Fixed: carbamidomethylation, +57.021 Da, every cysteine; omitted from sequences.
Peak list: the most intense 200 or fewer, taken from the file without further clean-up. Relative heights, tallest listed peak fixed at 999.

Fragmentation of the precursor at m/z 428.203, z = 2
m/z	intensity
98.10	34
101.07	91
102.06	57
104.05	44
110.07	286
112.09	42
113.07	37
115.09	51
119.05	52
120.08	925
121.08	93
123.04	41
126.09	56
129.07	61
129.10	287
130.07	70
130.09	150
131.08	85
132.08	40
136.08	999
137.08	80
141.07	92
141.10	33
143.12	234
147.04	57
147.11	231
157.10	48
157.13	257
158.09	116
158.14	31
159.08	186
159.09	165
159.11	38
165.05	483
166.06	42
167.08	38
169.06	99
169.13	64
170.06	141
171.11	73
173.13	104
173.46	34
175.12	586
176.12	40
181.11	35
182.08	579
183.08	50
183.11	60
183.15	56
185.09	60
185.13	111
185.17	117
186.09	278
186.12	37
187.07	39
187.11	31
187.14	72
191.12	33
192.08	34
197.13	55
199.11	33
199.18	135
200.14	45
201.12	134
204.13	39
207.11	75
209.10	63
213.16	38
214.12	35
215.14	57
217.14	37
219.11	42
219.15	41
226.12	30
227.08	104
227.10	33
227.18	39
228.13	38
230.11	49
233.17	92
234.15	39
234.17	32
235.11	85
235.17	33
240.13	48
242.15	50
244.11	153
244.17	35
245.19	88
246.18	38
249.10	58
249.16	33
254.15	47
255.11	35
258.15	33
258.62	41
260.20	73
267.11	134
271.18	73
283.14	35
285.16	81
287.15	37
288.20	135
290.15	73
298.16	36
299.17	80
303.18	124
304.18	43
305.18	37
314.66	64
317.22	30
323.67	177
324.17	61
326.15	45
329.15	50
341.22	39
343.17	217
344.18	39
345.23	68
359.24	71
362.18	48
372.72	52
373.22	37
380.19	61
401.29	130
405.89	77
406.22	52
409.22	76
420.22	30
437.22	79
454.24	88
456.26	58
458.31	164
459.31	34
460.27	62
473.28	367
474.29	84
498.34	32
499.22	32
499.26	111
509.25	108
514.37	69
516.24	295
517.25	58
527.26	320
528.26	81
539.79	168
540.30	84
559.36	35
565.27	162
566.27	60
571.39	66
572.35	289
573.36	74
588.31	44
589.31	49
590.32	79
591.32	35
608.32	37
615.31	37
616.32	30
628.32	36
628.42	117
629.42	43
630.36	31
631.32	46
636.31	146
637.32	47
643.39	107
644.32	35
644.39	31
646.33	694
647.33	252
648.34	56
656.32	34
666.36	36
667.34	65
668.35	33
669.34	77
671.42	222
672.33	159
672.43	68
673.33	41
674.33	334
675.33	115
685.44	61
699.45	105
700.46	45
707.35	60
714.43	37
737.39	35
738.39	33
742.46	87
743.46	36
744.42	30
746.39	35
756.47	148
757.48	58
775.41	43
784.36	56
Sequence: ADRPSFY (moderate)
Precursor neutral mass: 854.391 Da
Ion assignments:
| m/z | ion |
|---|---|
| 182.08 | y1 |
| 329.15 | y2 |
| 669.34 | y5 |
| 784.36 | y6 |
| 187.07 | b2 |
| 343.17 | b3 |
| 527.26 | b5 |
| 674.33 | b6 |
| 169.06 | b2-H2O |
| 326.15 | b3-NH3 |
| 509.25 | b5-H2O |
| 656.32 | b6-H2O |
| 159.08 | a2 |
| 499.26 | a5 |
| 646.33 | a6 |
| 112.09 | imm R-NH3 |
| 120.08 | imm F |
| 136.08 | imm Y |
| 121.08 | imm F iso1 |
| 137.08 | imm Y iso1 |
| 183.08 | y1 iso1 |
| 344.18 | b3 iso1 |
| 528.26 | b5 iso1 |
| 647.33 | a6 iso1 |
| 648.34 | a6 iso2 |
| 675.33 | b6 iso1 |

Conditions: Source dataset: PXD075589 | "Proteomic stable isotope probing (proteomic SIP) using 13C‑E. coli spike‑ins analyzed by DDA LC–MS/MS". Fecal and culture pellets lysed in SDS/DTT with sonication, TCA/acetone precipitation, urea resolubilisation, iodoacetamide alkylation, FASP trypsin digestion, desalting; spike-in mixes analysed by nanoLC-MS/MS (XSelect CSH C18) on Orbitrap Fusion in DDA mode. Recorded for this sample: organism: mouse gut microbiome with Escherichia coli spike-in; material: feces peptides spiked with E. coli peptides; treatment: 13C-labeled E. coli peptide spike-in; dose: 2 atom% 13C. Proteolysis: trypsin. Instrument: Orbitrap Fusion, HCD.